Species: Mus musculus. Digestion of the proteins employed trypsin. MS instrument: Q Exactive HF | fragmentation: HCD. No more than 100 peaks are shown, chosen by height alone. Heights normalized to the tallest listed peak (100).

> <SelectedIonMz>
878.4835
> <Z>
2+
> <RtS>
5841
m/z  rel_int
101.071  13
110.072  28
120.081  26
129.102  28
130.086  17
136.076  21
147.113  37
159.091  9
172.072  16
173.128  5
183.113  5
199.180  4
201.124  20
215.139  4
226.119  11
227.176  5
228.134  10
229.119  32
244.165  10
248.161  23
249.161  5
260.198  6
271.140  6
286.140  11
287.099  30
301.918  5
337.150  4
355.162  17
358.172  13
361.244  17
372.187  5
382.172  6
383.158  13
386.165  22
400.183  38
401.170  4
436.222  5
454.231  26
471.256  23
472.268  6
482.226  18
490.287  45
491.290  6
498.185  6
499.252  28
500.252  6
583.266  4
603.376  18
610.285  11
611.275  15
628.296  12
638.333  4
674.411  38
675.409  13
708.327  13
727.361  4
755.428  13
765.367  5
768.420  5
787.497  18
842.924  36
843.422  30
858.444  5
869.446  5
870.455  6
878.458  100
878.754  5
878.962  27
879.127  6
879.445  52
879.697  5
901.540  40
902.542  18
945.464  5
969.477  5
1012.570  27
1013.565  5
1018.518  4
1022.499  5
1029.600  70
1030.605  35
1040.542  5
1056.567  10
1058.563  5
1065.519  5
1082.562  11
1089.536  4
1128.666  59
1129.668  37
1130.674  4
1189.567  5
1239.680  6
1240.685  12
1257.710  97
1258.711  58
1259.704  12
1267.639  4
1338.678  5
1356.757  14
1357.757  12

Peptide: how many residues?
Residues: 16.

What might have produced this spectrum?
1. LDGNVEVQNIAIELTK - 99%

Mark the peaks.
immonium Q 101.071
y1-H2O+ 129.102
y1-NH3+ 130.086
y1+ 147.113
int GN 172.072
a2+ 201.124
int LT 215.139
int VQ 228.134
b2+ 229.119
y2+ 248.161
int GNV 271.140
b3+ 286.140
int DGN 287.099
y3+ 361.244
a4+ 372.187
b4-H2O+ 382.172
b4-NH3+ 383.158
b4+ 400.183
a5+ 471.256
b5-NH3+ 482.226
y4+ 490.287
y4+ isotope 491.290
b5+ 499.252
b5+ isotope 500.252
y5+ 603.376
b6-H2O+ 610.285
b6-NH3+ 611.275
b6+ 628.296
y6+ 674.411
y6+ isotope 675.409
b7+ 727.361
y14-H2O++ 755.428
y7+ 787.497
y8+ 901.540
y8+ isotope 902.542
b9+ 969.477
y9-NH3+ 1012.570
y9-NH3+ isotope 1013.565
y9+ 1029.600
y9+ isotope 1030.605
b10-NH3+ 1065.519
b10+ 1082.562
y10+ 1128.666
y10+ isotope 1129.668
y10+ 2nd isotope 1130.674
y11-H2O+ 1239.680
y11-NH3+ 1240.685
y11+ 1257.710
y11+ isotope 1258.711
y11+ 2nd isotope 1259.704
y12+ 1356.757
y12+ isotope 1357.757

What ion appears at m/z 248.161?
It is y2+ at m/z 248.161: the last 2 residues (TK), charge 1+.

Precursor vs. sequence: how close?
Theory gives m/z 878.4780; the error is then +6.3 ppm.